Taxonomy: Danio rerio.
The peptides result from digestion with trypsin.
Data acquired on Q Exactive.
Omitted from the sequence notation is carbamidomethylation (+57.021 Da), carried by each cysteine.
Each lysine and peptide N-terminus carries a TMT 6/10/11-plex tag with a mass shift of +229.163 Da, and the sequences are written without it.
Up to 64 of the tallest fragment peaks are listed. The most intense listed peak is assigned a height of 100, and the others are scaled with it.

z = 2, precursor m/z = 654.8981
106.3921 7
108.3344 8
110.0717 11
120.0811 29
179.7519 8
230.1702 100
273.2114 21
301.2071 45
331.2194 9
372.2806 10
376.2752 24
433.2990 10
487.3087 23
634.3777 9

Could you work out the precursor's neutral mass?
Result 1307.782 Da; calc: (m/z − 1.00728) × 2.

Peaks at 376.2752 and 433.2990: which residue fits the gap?
Spacing 57.0238 -> glycine (G), residue mass 57.0215.

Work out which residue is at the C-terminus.
K, that is, lysine.

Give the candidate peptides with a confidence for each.
AVSFLEGK
Match probability: 99%

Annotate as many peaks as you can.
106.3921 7 unknown
108.3344 8 unknown
110.0717 11 unknown
120.0811 29 immonium F
179.7519 8 unknown
230.1702 100 cleaved tag
273.2114 21 a1
301.2071 45 b1
331.2194 9 unknown
372.2806 10 a2
376.2752 24 y1
433.2990 10 y2
487.3087 23 b3
634.3777 9 b4